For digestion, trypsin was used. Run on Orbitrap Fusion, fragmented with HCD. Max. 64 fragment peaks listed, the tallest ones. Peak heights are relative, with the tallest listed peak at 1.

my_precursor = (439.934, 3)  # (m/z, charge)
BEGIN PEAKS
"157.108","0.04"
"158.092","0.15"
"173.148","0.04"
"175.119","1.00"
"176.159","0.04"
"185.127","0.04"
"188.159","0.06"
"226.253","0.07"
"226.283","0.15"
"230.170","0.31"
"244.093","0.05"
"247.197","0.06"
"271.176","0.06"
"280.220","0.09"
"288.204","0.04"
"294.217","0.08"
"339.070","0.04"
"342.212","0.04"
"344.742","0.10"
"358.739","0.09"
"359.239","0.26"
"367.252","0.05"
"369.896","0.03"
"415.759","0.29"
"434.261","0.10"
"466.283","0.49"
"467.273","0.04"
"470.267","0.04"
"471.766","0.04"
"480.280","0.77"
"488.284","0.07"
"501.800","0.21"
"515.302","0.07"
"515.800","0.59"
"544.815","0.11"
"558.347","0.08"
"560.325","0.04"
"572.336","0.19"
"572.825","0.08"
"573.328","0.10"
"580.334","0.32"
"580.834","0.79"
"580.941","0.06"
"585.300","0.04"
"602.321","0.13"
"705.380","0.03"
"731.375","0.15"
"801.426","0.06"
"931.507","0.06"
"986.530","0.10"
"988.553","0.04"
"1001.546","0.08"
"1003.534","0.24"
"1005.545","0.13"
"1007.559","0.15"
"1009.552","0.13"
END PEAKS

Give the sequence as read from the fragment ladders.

From precursor m/z 439.934 and charge 3+, the neutral mass comes to 1316.780 Da.

y ladder (C-terminus first), start = water + proton (19.018):
y1 175.119: +156.101 = R
y2 288.204: +113.085 = L/I
y3 359.239: +71.035 = A
y4 488.284: +129.045 = E
y5 602.321: +114.037 = N
y6 731.375: +129.054 = E
Interval from the last y ion to the full peptide (MH+): 586.41 = K(+229.16) with the terminal +229.16

With a calculated mass of 1316.782 Da, [+229.1629]-K[+229.1629]ENEALR is the matched peptide. Telling L from I takes more than these masses.

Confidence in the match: very high
Assignments: y1-18 (157.108); y1-17 (158.092); y1 (175.119); int AL (185.127); intact tag (230.170); int EN (244.093); y2-17 (271.176); y2 (288.204); b1(2+) (294.217); y3-17 (342.212); b2(2+) (358.739); y3 (359.239); b3(2+) (415.759); parent-17(3+) (434.261); y4-18 (470.267); b4-17(2+) (471.766); b4(2+) (480.280); y4 (488.284); b5(2+) (515.800); b6(2+) (572.336); y5-17 (585.300); y5 (602.321); y6 (731.375)